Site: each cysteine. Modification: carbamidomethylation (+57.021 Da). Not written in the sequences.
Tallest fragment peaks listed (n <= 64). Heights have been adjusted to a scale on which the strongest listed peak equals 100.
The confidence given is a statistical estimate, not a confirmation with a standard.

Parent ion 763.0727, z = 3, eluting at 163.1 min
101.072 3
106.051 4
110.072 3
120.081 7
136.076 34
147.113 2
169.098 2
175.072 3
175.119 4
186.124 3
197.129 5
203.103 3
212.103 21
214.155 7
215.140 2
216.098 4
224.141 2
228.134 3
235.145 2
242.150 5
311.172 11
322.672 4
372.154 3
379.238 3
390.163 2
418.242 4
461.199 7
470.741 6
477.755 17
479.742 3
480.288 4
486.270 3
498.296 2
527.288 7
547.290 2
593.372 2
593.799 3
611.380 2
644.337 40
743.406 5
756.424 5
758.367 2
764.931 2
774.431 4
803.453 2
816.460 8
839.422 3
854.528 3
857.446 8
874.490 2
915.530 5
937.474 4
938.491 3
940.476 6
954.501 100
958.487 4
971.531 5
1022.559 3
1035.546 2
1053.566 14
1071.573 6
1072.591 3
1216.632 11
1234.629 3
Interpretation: SSSQAPLSVTLYVPNVPEGSVR, confident
Calculated monoisotopic mass: 2286.1856 Da
Cleavages seen: 14 of 21
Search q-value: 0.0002
From protein: Rab GTPase-activating protein 1-like (RABGAP1L, Q5ZJ17)
Protein positions: 159-180
Observed mass: 2286.196 Da
Interpreted peaks: 101.072: imm(Q), 136.076: imm(Y), 169.098: int(AP), 175.072: b2, 175.119: y1, 197.129: int(VP), 212.103: int(PN), 215.140: int(TL), 216.098: int(SQ), 311.172: int(VPN), 322.672: y6^2+, 372.154: b4-H2O, 390.163: b4, 418.242: y4, 461.199: b5, 477.755: y9^2+, 498.296: int(PLSVT), 527.288: y10^2+, 547.290: y5, 611.380: int(PLSVTL), 644.337: y6, 743.406: y7, 758.367: b8, 839.422: b9-H2O, 857.446: b9, 937.474: y9-NH3, 940.476: b10-H2O, 954.501: y9, 958.487: b10, 1053.566: y10, 1071.573: b11, 1216.632: y11, 1234.629: b12

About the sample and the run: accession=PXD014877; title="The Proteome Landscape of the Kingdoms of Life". Sample conditions: organism: Gallus gallus; fraction: high-pH fraction 7. The proteins underwent trypsin digestion. Tandem mass spectra were obtained on Q Exactive by means of HCD fragmentation.